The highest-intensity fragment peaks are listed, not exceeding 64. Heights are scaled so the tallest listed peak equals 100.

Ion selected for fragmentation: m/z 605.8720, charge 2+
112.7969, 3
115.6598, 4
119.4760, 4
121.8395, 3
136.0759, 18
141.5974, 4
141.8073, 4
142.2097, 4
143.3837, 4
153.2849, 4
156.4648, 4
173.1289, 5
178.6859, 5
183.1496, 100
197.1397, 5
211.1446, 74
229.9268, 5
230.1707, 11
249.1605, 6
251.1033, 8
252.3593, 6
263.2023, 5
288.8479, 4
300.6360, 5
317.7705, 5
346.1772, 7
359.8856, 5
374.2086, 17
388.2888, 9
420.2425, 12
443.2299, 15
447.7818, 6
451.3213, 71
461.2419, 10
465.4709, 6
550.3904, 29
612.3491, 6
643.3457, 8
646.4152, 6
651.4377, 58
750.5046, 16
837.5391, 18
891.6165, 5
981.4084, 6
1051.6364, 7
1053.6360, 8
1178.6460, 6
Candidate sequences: {"PLYSVTVK(+304.21)": "99%"}
Modified residues: a TMTpro tag on K8; Formula: C51[13C]7H96N10[15N]2O15; Theoretical neutral mass: 1209.7294 Da; Error: +0.1 ppm; Cleavages seen: 6 of 7; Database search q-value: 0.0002; From protein: Ubiquitin carboxyl-terminal hydrolase 14 (Usp14, Q9JMA1); Position in protein: 2-9; Organism: Mus musculus; Measured neutral mass: 1209.729 Da; Stretches of unproven order: P1-L2
Annotated peaks:
  136.0759 imm Y
  183.1496 a2
  211.1446 b2
  251.1033 internal YS
  374.2086 b3
  443.2299 b4-H2O
  451.3213 y1
  461.2419 b4
  550.3904 y2
  643.3457 b6-H2O
  651.4377 y3
  750.5046 y4
  837.5391 y5

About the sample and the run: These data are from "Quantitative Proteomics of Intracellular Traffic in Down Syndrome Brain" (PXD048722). Taxonomy: Mus musculus. The sample: strain: Ts65Dn x B6C3F1 offspring; material: cerebral cortex synaptic fraction; extract: Triton-insoluble synaptic fraction. The enzyme used for digestion was trypsin. Spectra were acquired on Orbitrap Fusion.